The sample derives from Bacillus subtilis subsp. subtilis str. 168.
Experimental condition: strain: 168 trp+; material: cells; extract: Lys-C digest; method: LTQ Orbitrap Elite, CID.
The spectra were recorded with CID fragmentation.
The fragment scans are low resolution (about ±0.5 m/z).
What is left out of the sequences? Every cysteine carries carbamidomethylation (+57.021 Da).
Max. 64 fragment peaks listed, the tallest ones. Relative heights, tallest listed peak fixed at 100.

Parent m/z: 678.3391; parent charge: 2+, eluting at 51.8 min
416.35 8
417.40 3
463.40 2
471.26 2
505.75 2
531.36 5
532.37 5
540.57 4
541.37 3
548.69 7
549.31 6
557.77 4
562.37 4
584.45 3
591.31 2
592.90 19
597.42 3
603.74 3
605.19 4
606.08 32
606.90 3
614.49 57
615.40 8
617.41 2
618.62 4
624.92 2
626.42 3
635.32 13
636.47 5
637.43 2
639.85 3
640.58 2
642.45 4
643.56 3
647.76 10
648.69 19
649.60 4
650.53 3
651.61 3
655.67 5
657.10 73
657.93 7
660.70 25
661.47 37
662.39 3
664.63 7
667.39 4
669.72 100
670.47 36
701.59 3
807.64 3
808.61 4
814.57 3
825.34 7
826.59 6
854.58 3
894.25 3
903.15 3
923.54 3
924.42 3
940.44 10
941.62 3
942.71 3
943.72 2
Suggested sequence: (+43.01)-YRGEFEDRLK
P(correct): 70%
Precursor neutral mass: 1354.664 Da
Explained peaks: 669.72: prec-H2O²⁺, 940.44: b(7), 416.35: y(3), 825.34: b(6), 549.31: b(4), 642.45: y(5)-H2O, 417.40: y(3) M+1, 941.62: b(7) M+1